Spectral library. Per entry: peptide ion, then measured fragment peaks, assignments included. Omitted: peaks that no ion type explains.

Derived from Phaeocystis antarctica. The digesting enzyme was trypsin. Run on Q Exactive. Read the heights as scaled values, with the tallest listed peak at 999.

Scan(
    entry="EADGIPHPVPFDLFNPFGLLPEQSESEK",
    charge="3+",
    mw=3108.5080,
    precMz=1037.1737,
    mz=[217.132,227.100,235.118,245.126,262.116,302.148,355.120,355.159,359.168,360.152,363.186,415.231,431.236,442.192,467.206,473.234,492.226,528.315,556.273,571.232,579.258,620.302,707.316,720.318,730.863,734.348,817.377,836.356,888.448,898.427,915.399,916.440,933.408,1032.511,1046.491,1159.573,1216.596,1257.574,1275.590,1363.667,1370.657,1388.673,1460.712,1535.741,1574.745,1631.782,1632.769,1649.785],
    intensity=[134,30,69,75,35,157,29,77,27,102,43,100,73,30,57,29,27,58,26,48,85,24,62,37,43,42,31,35,26,55,60,108,999,27,260,64,229,52,125,64,37,78,199,64,29,42,66,167],
    assignment=["int(PF-28)","int(PE)","int(PH)","int(PF)","int(FN)","int(PFG)","b4-18","int(PEQ)","int(FNP)","int(PFD)","y3","int(PFGL)","int(PHPV)","int(PEQS)","y8^2","int(PFDL)","y4","int(PFGLL)","int(PVPFD)","int(PEQSE)","y5","int(PFDLF)","y6","b7","y13^2","int(PFDLFN)","b8","y7","a9","b9-18","y8-18","b9","y8","b19^2","y9","y10","y11","b12-18","b12","y12","b13-18","b13","y13","b14","y14","b15-18","b15-17","b15"]
)
ID confidence: near certain, 99%

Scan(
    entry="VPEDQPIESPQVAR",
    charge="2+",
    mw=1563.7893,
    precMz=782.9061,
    mz=[169.134,175.119,197.128,199.108,216.098,227.102,244.093,245.076,246.156,342.128,441.206,470.187,541.259,553.800,569.255,570.341,657.368,724.861,733.371,786.405,899.495,996.547,1107.564,1124.605,1239.628,1368.683],
    intensity=[145,304,152,104,38,182,121,100,92,249,104,293,39,41,140,135,217,35,172,161,99,999,77,86,136,97],
    assignment=["a2","y1","b2","int(PE-28)","int(DQ-28)","int(PE)","int(DQ)","int(ED)","y2","int(PED)","b4","int(PEDQ)","a5","y10-18^2","b5","y5","y6","y13-17^2","y13^2","y7","y8","y9","y10-17","y10","y11","y12"]
)
ID confidence: near certain, 99%

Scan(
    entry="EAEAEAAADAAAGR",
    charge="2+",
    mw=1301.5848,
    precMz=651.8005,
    mz=[102.055,115.087,143.082,158.092,173.092,175.119,183.076,201.087,272.124,303.178,312.120,330.130,374.217,383.158,401.167,445.253,560.277,631.317,702.353,773.390,902.436,973.470],
    intensity=[554,161,183,122,329,531,452,999,332,77,502,240,72,218,127,487,165,548,545,639,319,242],
    assignment=["a1","int(AA-28)","int(AA)","y1-17","a2","y1","b2-18","b2","int(AEA)","y3","b3-18","b3","y4","b4-18","b4","y5","y6","y7","y8","y9","y10","y11"]
)
ID confidence: near certain, 99%